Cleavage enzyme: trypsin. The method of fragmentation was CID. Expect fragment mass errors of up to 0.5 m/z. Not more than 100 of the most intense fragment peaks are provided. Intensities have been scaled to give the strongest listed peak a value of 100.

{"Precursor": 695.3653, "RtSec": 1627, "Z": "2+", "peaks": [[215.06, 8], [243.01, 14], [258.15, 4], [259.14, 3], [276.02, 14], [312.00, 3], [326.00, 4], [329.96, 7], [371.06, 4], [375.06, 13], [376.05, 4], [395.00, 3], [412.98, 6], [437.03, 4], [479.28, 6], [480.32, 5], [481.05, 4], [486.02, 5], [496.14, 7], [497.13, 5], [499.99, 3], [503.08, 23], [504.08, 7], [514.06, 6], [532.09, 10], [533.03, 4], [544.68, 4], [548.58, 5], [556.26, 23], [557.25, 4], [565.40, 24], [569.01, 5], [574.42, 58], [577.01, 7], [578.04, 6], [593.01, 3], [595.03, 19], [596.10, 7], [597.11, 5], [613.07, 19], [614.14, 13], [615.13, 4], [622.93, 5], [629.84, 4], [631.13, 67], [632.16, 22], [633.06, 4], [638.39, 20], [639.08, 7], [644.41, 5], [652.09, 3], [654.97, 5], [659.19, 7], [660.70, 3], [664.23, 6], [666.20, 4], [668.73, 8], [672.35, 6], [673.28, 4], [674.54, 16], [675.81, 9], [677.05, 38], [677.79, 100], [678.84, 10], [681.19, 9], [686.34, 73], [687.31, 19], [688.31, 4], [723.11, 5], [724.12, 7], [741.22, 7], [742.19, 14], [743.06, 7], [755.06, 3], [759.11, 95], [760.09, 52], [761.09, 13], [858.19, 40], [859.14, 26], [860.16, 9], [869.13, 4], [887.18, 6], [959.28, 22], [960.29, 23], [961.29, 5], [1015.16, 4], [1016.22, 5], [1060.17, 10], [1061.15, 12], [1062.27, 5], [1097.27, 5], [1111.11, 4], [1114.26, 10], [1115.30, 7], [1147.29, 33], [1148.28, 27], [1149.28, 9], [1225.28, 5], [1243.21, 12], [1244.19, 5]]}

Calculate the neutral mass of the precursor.
1388.716 Da, i.e. (m/z − 1.00728) × 2.

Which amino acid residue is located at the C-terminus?
Lysine, K.

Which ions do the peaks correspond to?
a2 = 215.06 | b2 = 243.01 | y2 = 276.02 | b3-H2O = 312.00 | b3 = 329.96 | y3 = 375.06 | y3+i = 376.05 | b4-H2O = 412.98 | y4-NH3 = 486.02 | y4 = 503.08 | b5-H2O = 514.06 | b5 = 532.09 | b5+i = 533.03 | y10^2 = 574.42 | b6-H2O or y5-H2O = 613.07 | y5 or b6 = 631.13 | precursor-H2O^2 = 686.34 | b7-NH3 or y6-NH3 = 742.19 | y6 = 759.11 | y6+i = 760.09 | y7 = 858.19 | y7+i = 859.14 | b8-H2O = 869.13 | b8 = 887.18 | y8 = 959.28 | b9 = 1015.16 | y9 = 1060.17 | b10-NH3 = 1097.27 | b10 = 1114.26 | b10+i = 1115.30 | y10 = 1147.29 | y10+i = 1148.28 | b11 = 1243.21 | b11+i = 1244.19

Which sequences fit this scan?
LESTTVQQQVEK
Assignment confidence: 0.99
Other possibilities: none found

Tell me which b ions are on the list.
b2, b3, b5, b8, b9, b10 and b11.

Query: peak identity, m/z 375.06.
The annotation at m/z 375.06 is y3, which stands for the last 3 residues (VEK), charge 1+.

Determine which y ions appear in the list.
y2, y3, y4, y6, y7, y8, y9 and y10.

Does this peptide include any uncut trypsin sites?
No site was missed.